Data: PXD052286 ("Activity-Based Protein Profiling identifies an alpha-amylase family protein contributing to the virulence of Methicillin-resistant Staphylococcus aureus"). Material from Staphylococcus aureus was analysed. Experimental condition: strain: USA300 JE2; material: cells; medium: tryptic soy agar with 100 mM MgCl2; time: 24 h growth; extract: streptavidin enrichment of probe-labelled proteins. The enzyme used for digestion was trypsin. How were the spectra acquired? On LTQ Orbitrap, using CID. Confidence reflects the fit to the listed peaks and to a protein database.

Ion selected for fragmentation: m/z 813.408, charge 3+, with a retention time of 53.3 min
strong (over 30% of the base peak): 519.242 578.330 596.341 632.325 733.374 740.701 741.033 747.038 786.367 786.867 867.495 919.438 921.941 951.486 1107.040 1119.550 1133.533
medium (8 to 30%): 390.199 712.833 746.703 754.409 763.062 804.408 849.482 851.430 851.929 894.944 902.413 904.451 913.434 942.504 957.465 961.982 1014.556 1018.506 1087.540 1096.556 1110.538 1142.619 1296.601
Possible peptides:
- SIPQGISALFQYDVDATLEENK (confidence 99%)
Modifications: none
Elemental formula: C108H168N26O38
Intensity explained: 68%
Bonds covered: 14 of 21
Source protein: Uncharacterized protein SAV1226 (SAV1226, Q99UP2)
Position in protein: 413-434
Organism: Staphylococcus aureus
Observed mass: 2437.202 Da
Assigned peaks: 390.199 y3; 519.242 y4; 578.330 b6-H2O; 596.341 b6; 632.325 y5; 712.833 y12^2; 733.374 y6; 746.703 y20^3; 747.038 y20^3 13C; 754.409 b8; 786.367 y13^2; 786.867 y13^2 13C; 804.408 y7; 849.482 b9-H2O; 867.495 b9; 902.413 y8-NH3; 913.434 y16-NH3^2; 919.438 y8; 921.941 y16^2; 1014.556 b10; 1018.506 y9; 1110.538 y20-H2O^2; 1119.550 y20^2; 1133.533 y10; 1142.619 b11; 1296.601 y11